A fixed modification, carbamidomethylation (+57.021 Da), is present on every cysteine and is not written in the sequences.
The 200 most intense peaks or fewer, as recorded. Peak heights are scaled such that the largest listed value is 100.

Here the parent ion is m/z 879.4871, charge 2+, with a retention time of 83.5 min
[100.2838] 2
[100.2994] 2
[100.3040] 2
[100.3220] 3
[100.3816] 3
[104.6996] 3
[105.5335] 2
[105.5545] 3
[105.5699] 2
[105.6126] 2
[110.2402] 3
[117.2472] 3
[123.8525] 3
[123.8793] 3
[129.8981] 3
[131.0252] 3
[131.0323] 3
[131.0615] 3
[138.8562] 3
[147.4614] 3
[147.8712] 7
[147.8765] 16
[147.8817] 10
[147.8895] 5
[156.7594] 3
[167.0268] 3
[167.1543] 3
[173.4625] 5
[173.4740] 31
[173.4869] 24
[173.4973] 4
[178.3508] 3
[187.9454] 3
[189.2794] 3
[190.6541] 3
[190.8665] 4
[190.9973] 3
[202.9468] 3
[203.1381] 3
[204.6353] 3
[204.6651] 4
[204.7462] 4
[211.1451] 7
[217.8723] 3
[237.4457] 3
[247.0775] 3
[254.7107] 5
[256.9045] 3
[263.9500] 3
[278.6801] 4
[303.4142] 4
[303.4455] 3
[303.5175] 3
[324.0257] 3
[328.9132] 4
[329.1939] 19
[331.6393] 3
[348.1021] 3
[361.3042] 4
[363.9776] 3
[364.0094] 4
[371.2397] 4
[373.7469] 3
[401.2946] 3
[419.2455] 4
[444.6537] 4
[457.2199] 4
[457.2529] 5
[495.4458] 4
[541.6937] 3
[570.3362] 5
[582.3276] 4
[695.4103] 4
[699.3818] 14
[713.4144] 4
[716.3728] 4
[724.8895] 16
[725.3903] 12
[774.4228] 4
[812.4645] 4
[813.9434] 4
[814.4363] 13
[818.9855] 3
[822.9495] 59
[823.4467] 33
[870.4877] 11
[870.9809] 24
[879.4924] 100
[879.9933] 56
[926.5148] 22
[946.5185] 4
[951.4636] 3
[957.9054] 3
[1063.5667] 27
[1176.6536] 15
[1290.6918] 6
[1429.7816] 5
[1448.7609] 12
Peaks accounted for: 211.1451: b2, 329.1939: y3, 457.2529: y4, 570.3362: y5, 582.3276: b6, 695.4103: b7, 699.3818: y6, 716.3728: y13-NH3²⁺, 724.8895: y13²⁺, 725.3903: y13²⁺ iso1, 774.4228: y14²⁺, 812.4645: y7, 813.9434: y15-H2O²⁺, 814.4363: y15-NH3²⁺, 822.9495: y15²⁺, 823.4467: y15²⁺ iso1, 870.4877: precursor-H2O²⁺, 870.9809: precursor-NH3²⁺, 879.4924: precursor²⁺, 879.9933: precursor²⁺ iso1, 926.5148: y8, 946.5185: b9, 1063.5667: y9, 1176.6536: y10, 1290.6918: y11, 1429.7816: b13, 1448.7609: y13
Ranking:
1. IPVGTNLHNIELQPGR | secure, 99%
Monoisotopic mass: 1756.9584 Da
Precursor mass error: +0.7 ppm
Explained intensity: 62%
Bonds covered: 12 of 15
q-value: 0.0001
Organism: Nitratidesulfovibrio vulgaris
Neutral mass: 1756.960 Da

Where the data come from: The analysed material came from Nitratidesulfovibrio vulgaris str. Hildenborough. Experimental condition: strain: Hildenborough DSM 644; material: whole cell pellet; treatment: no sulfamethoxazole; dose: 0 µM; medium: hydrogen, acetate, sulfate; time: day 31, late stationary phase; extract: tryptic digest of crude extract. The peptides come from proteins digested with trypsin. The peptide ions were fragmented by HCD; the mass spectrometer was Orbitrap Fusion.